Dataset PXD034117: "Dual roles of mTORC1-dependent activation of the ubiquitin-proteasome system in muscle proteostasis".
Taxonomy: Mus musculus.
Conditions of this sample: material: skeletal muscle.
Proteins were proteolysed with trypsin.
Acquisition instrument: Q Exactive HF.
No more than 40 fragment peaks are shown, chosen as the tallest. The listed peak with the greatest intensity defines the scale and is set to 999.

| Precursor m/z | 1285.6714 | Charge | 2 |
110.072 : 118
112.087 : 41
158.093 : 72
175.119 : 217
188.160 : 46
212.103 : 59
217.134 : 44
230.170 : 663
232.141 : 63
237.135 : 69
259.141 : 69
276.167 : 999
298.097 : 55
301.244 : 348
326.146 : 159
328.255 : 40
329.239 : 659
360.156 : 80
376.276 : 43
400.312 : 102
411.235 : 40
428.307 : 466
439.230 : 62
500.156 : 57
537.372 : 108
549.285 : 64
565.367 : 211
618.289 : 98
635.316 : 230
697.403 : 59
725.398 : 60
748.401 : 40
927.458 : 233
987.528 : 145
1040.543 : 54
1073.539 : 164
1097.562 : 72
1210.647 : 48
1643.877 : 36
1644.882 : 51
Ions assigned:
m/z 110.072: imm. H
m/z 112.087: imm. R-NH3
m/z 158.093: y1-NH3
m/z 175.119: y1
m/z 212.103: PN internal
m/z 230.170: whole tag
m/z 237.135: VH internal
m/z 259.141: y2-NH3
m/z 276.167: y2
m/z 298.097: HC(+57.02) internal
m/z 301.244: a1
m/z 326.146: PNN internal
m/z 329.239: b1
m/z 360.156: PFD internal
m/z 400.312: a2
m/z 428.307: b2
m/z 439.230: PNNI internal
m/z 500.156: HC(+57.02)SD internal
m/z 537.372: a3
m/z 565.367: b3
m/z 618.289: y5-NH3
m/z 635.316: y5
m/z 697.403: a4
m/z 725.398: b4
m/z 748.401: y6
m/z 927.458: b6
m/z 1040.543: b7
m/z 1073.539: y9
m/z 1097.562: b8
m/z 1210.647: b9
m/z 1643.877: y15
m/z 1644.882: y15+i
Ranked matches:
#1 (+229.16)-VVHC(+57.02)SDLGLTSVPNNIPFDTR (99%)
PTMs: a TMT 6/10/11-plex tag on the N-terminus and carbamidomethylation on C4
Molecular formula: C109[13C]4H181N30[15N]O35S
Mass error: +4.7 ppm
Share of listed intensity explained: 92%
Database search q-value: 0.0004
From protein: Asporin (Aspn, Q99MQ4)
Protein positions: 78-98
Organism: Mus musculus
Observed mass: 2569.328 Da
Residues the ladder does not order: S5-D6, T10-V12, P13-N15, P17-D19